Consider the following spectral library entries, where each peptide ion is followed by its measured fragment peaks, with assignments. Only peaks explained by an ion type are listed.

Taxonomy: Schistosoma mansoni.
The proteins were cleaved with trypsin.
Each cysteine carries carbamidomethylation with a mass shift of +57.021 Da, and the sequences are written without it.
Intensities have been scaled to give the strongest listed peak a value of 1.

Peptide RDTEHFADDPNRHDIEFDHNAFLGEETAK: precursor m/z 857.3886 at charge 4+
- m/z=502.227 | ab=0.07 | id=b4+
- m/z=620.292 | ab=0.11 | id=PNRHD internal
- m/z=634.304 | ab=0.17 | id=y6+
- m/z=639.281 | ab=0.13 | id=b5+
- m/z=747.383 | ab=0.17 | id=y7+
- m/z=894.460 | ab=0.14 | id=y8+
- m/z=965.494 | ab=0.19 | id=y9+
- m/z=972.414 | ab=0.32 | id=b8+
- m/z=1048.471 | ab=0.06 | id=b17++
- m/z=1070.425 | ab=0.07 | id=b9-NH3+
- m/z=1079.536 | ab=0.15 | id=y10+
- m/z=1087.441 | ab=1.00 | id=b9+
- m/z=1706.728 | ab=0.42 | id=b14+
- m/z=1819.810 | ab=0.06 | id=b15+
- m/z=1948.858 | ab=0.21 | id=b16+
- m/z=2192.942 | ab=0.10 | id=b18-H2O+
- m/z=2210.943 | ab=0.88 | id=b18+
- m/z=2462.037 | ab=0.49 | id=b20+
- m/z=2533.080 | ab=0.44 | id=b21+
Match confidence: 99%

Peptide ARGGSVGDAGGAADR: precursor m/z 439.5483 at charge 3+
- m/z=101.071 | ab=0.06 | id=AG-CO internal
- m/z=129.066 | ab=0.04 | id=AG internal
- m/z=145.061 | ab=0.03 | id=GS internal
- m/z=158.092 | ab=0.04 | id=y1-NH3+
- m/z=159.076 | ab=0.05 | id=DA-CO internal
- m/z=175.119 | ab=0.45 | id=y1+
- m/z=186.087 | ab=0.03 | id=AGG internal
- m/z=187.071 | ab=0.03 | id=DA internal
- m/z=273.119 | ab=0.05 | id=y2-NH3+
- m/z=361.184 | ab=0.21 | id=y3+
- m/z=411.212 | ab=0.05 | id=b5-H2O+
- m/z=429.221 | ab=0.18 | id=b5+
- m/z=432.221 | ab=0.16 | id=y4+
- m/z=489.240 | ab=0.39 | id=y5+
- m/z=500.295 | ab=0.19 | id=a6+
- m/z=528.291 | ab=0.08 | id=b6+
- m/z=546.262 | ab=1.00 | id=y6+
- m/z=585.309 | ab=0.28 | id=b7+
- m/z=617.300 | ab=0.17 | id=y7+
- m/z=700.339 | ab=0.84 | id=b8+
Match confidence: 99%

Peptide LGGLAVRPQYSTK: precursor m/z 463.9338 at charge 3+
- m/z=129.102 | ab=1.00 | id=y1-H2O+
- m/z=130.087 | ab=0.75 | id=y1-NH3+
- m/z=136.076 | ab=0.49 | id=immonium Y
- m/z=143.118 | ab=0.83 | id=a2+
- m/z=147.113 | ab=0.86 | id=y1+
- m/z=171.113 | ab=0.84 | id=b2+
- m/z=228.135 | ab=0.83 | id=b3+
- m/z=230.150 | ab=0.15 | id=y2-H2O+
- m/z=242.150 | ab=0.06 | id=GLA internal
- m/z=248.161 | ab=0.47 | id=y2+
- m/z=299.171 | ab=0.27 | id=GGLA internal
- m/z=335.193 | ab=0.34 | id=y3+
- m/z=498.256 | ab=0.08 | id=y4+
- m/z=638.857 | ab=0.08 | id=y12++
- m/z=723.364 | ab=0.47 | id=y6+
- m/z=862.444 | ab=0.07 | id=y7-NH3+
- m/z=879.467 | ab=0.30 | id=y7+
- m/z=961.511 | ab=0.13 | id=y8-NH3+
- m/z=978.541 | ab=0.42 | id=y8+
- m/z=1032.543 | ab=0.06 | id=y9-NH3+
- m/z=1049.576 | ab=0.48 | id=y9+
Match confidence: 99%

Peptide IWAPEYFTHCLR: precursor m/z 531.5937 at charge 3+
- m/z=110.069 | ab=0.33 | id=immonium H
- m/z=120.081 | ab=0.55 | id=immonium F
- m/z=136.075 | ab=0.71 | id=immonium Y
- m/z=141.102 | ab=0.79 | id=AP-CO internal
- m/z=169.097 | ab=0.14 | id=AP internal
- m/z=175.119 | ab=0.39 | id=y1+
- m/z=199.107 | ab=0.34 | id=PE-CO internal
- m/z=227.102 | ab=0.56 | id=PE internal
- m/z=272.176 | ab=0.42 | id=a2+
- m/z=288.203 | ab=0.30 | id=y2+
- m/z=298.139 | ab=0.10 | id=APE internal
- m/z=300.170 | ab=0.25 | id=b2+
- m/z=390.164 | ab=0.22 | id=PEY internal
- m/z=448.233 | ab=0.23 | id=y3+
- m/z=585.292 | ab=0.46 | id=y4+
- m/z=686.339 | ab=0.75 | id=y5+
- m/z=833.407 | ab=0.72 | id=y6+
- m/z=996.471 | ab=1.00 | id=y7+
- m/z=1107.497 | ab=0.20 | id=y8-H2O+
- m/z=1125.513 | ab=0.61 | id=y8+
- m/z=1222.571 | ab=0.44 | id=y9+
Match confidence: 95%